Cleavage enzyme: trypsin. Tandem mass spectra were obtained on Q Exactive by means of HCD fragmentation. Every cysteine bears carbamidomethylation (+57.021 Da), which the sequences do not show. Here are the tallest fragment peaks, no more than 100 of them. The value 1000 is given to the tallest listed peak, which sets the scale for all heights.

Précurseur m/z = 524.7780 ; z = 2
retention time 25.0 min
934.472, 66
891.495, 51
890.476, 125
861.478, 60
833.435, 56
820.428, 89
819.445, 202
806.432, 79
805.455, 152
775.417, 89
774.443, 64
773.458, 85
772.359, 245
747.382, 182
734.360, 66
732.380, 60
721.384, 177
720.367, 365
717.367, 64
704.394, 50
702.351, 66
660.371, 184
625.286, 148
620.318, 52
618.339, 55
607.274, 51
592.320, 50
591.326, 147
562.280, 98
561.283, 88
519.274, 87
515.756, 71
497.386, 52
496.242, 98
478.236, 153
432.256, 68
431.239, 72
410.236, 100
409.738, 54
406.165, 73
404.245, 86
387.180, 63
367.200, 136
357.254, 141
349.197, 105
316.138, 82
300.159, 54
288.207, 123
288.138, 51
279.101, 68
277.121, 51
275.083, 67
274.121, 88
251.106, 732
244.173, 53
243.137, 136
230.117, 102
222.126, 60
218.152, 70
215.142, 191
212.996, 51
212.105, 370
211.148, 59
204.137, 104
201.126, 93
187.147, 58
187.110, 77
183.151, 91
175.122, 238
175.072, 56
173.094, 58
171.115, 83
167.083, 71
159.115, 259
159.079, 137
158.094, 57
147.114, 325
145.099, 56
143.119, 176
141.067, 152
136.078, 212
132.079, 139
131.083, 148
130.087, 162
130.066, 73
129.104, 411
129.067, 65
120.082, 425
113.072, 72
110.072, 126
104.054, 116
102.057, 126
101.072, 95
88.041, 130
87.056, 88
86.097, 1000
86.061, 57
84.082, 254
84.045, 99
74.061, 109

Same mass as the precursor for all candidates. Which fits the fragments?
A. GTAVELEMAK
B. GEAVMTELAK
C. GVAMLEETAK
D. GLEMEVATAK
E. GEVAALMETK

Pick A, GTAVELEMAK.

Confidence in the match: firm, 99%
Peaks accounted for:
- 147.11: y1
- 218.15: y2
- 349.20: y3
- 478.24: y4
- 591.33: y5
- 720.37: y6
- 819.45: y7
- 890.48: y8
- 159.08: b2
- 230.12: b3
- 129.10: y1-H2O
- 130.09: y1-NH3
- 201.13: y2-NH3
- 702.35: y6-H2O
- 141.07: b2-H2O
- 212.11: b3-H2O
- 131.08: a2
- 300.16: internal AVE
- 74.06: immonium T
- 84.05: immonium E-H2O
- 84.08: immonium K-NH3
- 86.10: immonium L/I
- 102.06: immonium E
- 104.05: immonium M